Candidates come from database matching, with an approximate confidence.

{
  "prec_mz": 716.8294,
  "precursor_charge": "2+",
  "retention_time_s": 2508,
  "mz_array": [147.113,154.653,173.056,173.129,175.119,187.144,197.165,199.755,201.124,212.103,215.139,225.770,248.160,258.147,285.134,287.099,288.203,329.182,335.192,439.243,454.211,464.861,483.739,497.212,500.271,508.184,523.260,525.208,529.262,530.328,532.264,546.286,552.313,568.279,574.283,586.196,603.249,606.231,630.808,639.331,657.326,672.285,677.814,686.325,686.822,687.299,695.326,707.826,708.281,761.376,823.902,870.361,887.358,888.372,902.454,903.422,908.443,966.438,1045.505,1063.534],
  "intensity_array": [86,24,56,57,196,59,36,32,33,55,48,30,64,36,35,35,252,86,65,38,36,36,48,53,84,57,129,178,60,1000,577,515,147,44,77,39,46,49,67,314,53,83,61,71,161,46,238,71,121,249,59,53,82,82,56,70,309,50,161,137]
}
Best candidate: (carb)-ENTHFSQPNSTK [90%]
PTMs: carbamylation on the N-terminus
Molecular formula: C59H89N19O23
Calculated mass: 1431.6379 Da
From protein: Fragile X messenger ribonucleoprotein 1 (Fmr1, Q80WE1)
Species: Rattus norvegicus
Order not shown by the fragments: S6-Q7, P8-N9
Fragment ions: 147.113: y(1), 173.056: b(1), 248.160: y(2), 287.099: b(2), 335.192: y(3), 497.212: a(4), 508.184: b(4)-17, 523.260: y(9)^2+, 525.208: b(4), 529.262: y(5)-17, 546.286: y(5), 630.808: y(11)^2+, 657.326: y(6)-17, 672.285: b(5), 707.826: p-18^2+, 761.376: y(7), 887.358: b(7), 908.443: y(8), 1045.505: y(9)

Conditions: Source organism: Rattus norvegicus. The study asks how the activated GLP-1 receptor in pancreatic beta cells links to mitochondrial remodelling. Anti-FLAG co-immunoprecipitates from rat INS-1 832/3 cells stably expressing SNAP/FLAG-tagged human GLP-1R were analysed by label-free LC-MS/MS to define receptor interactors under vehicle versus brief agonist stimulation. The sample: material: beta cell line (insulinoma cells); extract: anti-FLAG co-immunoprecipitate, on-bead tryptic digest. Protease used: trypsin. Recorded with HCD fragmentation (instrument: Q Exactive).